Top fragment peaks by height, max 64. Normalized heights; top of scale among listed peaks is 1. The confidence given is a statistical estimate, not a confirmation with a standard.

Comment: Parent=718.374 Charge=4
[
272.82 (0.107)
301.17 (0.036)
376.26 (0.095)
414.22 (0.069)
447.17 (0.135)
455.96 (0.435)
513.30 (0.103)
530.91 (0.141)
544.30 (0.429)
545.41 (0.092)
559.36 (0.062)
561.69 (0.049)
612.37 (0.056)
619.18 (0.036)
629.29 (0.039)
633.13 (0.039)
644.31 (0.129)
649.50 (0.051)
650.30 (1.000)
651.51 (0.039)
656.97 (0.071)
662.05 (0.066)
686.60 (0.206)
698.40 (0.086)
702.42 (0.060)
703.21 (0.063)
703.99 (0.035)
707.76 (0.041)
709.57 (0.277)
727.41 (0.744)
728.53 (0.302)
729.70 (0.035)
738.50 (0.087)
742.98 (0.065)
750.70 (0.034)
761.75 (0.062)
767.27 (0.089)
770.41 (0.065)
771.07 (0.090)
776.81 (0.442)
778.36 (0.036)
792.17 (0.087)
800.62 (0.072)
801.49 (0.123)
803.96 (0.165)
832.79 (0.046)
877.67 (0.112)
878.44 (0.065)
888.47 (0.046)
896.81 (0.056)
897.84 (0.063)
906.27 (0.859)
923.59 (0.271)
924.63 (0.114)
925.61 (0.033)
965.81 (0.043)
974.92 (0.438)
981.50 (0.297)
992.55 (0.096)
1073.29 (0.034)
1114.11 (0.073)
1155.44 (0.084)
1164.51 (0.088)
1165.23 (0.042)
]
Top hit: (+229.16)-AIVVDPVHGFMYWTDWGTPAK(+229.16) and a sodium ion in place of a proton (+21.982 Da), position not fixed by the fragments
Certainty: good, 90%
Alternatives: n/a
From protein: Low-density lipoprotein receptor (LDLR, P01130)
Residues: 521-541
Taxon: Homo sapiens
Measured neutral mass: 2869.467 Da
Annotation: 272.82 -> y3++, 301.17 -> b1, 376.26 -> y1, 414.22 -> b2, 447.17 -> y2, 513.30 -> b3, 530.91 -> b8++, 544.30 -> y3, 545.41 -> y3 13C, 559.36 -> b9++, 612.37 -> b4, 650.30 -> y14+++, 656.97 -> y9++, 698.40 -> b11++, 702.42 -> y5, 727.41 -> b5, 728.53 -> b5 13C, 738.50 -> y10++, 771.07 -> b12-H2O++, 803.96 -> y11++, 877.67 -> y12++, 888.47 -> y6, 906.27 -> y13++, 923.59 -> b14++ or b7, 974.92 -> y14++, 1164.51 -> b18++

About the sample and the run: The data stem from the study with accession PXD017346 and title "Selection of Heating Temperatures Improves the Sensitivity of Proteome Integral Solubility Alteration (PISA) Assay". The sample is from Homo sapiens. Digested with trypsin. MS instrument: Orbitrap Fusion | fragmentation: CID. Fragment m/z values are accurate only to about 0.5.